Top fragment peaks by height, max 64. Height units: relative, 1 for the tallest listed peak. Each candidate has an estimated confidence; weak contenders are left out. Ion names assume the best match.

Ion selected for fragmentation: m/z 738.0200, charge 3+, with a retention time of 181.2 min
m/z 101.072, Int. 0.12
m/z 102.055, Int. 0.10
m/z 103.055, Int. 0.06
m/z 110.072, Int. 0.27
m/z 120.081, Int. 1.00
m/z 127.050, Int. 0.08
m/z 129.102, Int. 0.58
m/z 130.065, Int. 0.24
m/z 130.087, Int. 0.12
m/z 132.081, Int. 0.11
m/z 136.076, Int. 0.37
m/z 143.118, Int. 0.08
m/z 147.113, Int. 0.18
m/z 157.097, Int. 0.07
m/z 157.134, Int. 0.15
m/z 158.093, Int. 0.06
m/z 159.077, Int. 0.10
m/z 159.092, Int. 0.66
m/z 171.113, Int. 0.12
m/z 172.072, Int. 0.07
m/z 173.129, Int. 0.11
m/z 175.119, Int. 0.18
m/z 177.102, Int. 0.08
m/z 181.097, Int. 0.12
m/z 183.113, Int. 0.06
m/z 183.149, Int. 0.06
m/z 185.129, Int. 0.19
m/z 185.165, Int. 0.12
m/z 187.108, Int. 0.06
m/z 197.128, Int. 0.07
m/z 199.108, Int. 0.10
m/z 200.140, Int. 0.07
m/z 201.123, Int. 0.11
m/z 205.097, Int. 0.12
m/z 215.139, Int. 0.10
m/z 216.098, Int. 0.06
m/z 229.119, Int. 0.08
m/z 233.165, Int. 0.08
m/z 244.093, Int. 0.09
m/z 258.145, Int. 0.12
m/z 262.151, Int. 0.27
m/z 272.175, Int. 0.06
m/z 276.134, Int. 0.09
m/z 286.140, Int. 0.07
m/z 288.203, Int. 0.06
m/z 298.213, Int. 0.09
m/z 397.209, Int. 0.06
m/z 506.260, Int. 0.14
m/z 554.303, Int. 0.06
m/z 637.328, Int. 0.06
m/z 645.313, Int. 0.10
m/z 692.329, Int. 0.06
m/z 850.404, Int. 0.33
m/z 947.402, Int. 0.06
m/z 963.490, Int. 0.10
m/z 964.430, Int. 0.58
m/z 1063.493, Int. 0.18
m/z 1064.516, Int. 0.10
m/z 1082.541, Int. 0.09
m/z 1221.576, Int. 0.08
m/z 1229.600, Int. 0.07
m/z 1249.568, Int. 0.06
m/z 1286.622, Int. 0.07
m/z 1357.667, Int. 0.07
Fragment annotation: 120.08 = F immonium; 129.10 = y1-H2O; 130.09 = y1-NH3; 147.11 = y1; 159.09 = y3-H2O^2+; 216.10 = internal GTG; 506.26 = y5; 645.31 = b6; 692.33 = y6; 850.40 = y8; 947.40 = b9-NH3; 963.49 = y9; 964.43 = b9; 1063.49 = b10; 1221.58 = a11; 1249.57 = b11
Match: RLGTGC[Carbamidomethyl]FGDVWLGTWNGSTK [90%]
Elemental formula: C98H146N28O29S
Calculated monoisotopic mass: 2211.0531 Da
Precursor mass error: -6.8 ppm
Bonds covered: 8 of 19
Taxon: Homo sapiens
Residues whose order the peaks leave open: R1-C6, F7-D9, G13-T14, N16-T19

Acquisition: The sample was prepared from Homo sapiens. The sample: material: peripheral blood mononuclear cells; treatment: untreated control; extract: cytoplasmic proteins; method: LC-MS/MS, Q Exactive. The protease here was trypsin. The fragmentation method was HCD.